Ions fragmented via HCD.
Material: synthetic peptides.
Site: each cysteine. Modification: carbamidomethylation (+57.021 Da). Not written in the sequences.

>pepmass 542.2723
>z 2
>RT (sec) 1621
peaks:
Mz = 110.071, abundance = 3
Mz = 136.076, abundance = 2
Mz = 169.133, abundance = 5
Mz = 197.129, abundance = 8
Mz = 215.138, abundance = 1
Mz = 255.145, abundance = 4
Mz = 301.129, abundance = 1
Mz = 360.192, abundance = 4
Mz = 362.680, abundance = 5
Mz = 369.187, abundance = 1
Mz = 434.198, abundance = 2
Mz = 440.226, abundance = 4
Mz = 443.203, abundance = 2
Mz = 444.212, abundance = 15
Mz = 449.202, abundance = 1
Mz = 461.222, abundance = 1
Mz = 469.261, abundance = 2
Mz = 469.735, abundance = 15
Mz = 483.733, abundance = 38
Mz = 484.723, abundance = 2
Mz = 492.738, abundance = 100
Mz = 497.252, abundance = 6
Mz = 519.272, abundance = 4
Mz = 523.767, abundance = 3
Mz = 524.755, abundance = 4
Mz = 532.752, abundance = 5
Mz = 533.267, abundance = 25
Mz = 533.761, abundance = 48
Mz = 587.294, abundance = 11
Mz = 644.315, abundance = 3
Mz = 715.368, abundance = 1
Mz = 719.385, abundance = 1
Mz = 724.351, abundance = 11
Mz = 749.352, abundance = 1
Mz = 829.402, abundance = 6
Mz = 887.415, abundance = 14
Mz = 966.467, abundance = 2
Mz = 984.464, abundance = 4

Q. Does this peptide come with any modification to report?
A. No.

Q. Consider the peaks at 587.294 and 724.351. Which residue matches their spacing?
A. Gap: 137.057 | Match: histidine (H) | Residue mass: 137.059

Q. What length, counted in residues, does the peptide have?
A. The peptide is 9 residues long.

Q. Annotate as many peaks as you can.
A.
* 110.07 = immonium H
* 136.08 = immonium Y
* 169.13 = a2
* 197.13 = b2
* 255.15 = y2
* 301.13 = YH internal
* 360.19 = b3
* 362.68 = y6^2
* 369.19 = y3
* 440.23 = y4
* 444.21 = y7^2
* 483.73 = b8^2
* 492.74 = y8^2
* 497.25 = b4
* 533.27 = p-H2O^2
* 533.76 = p-NH3^2
* 587.29 = y5
* 644.32 = b5
* 724.35 = y6
* 829.40 = b7
* 887.42 = y7
* 966.47 = b8
* 984.46 = y8

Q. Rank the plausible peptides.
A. VPYHFANHV
Confidence in the match: near certain

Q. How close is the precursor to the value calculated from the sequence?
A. With a calculated m/z of 542.2722, the error comes to +0.3 ppm.

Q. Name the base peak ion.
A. Ion: y8^2. m/z: 492.738. Corresponds to the last 8 residues (PYHFANHV), charge 2+.